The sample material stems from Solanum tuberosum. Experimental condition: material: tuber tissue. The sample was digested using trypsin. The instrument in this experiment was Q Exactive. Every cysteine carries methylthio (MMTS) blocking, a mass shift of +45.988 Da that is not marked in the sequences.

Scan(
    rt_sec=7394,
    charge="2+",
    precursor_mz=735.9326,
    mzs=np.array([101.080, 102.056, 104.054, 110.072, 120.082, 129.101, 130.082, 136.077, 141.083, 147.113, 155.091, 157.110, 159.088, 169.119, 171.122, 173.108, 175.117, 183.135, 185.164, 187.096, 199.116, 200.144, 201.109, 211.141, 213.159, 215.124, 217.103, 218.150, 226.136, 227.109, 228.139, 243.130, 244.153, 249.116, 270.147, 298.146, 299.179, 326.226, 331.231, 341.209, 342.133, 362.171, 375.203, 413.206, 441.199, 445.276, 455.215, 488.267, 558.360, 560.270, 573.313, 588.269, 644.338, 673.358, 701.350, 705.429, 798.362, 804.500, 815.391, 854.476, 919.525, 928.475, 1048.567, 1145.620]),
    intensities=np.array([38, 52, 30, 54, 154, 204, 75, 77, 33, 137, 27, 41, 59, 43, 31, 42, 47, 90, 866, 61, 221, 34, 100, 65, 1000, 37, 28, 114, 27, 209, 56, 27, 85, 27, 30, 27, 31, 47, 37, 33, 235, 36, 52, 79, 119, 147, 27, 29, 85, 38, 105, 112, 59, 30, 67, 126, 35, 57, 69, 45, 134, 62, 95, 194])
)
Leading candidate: LVLPEDVFINIAK, 99%
Mods: none
Chemical formula: C70H115N15O19
Calculated monoisotopic mass: 1469.8494 Da
Precursor mass error: +0.9 ppm
Bond coverage: 11 of 12
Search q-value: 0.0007
From protein: Reticulon-like protein (KY290_011307, A0ABQ7W0Q5)
Organism: Solanum tuberosum
Fragment annotation: 102.056 (E immonium), 120.082 (F immonium), 129.101 (y1-H2O), 147.113 (y1), 185.164 (a2), 213.159 (b2), 218.150 (y2), 331.231 (y3), 362.171 (int. DVF), 375.203 (int. FIN), 441.199 (int. PEDV), 445.276 (y4), 455.215 (int. LPED), 558.360 (y5), 573.313 (y10^2), 588.269 (int. PEDVF), 701.350 (int. PEDVFI), 705.429 (y6), 804.500 (y7), 919.525 (y8), 1048.567 (y9), 1145.620 (y10)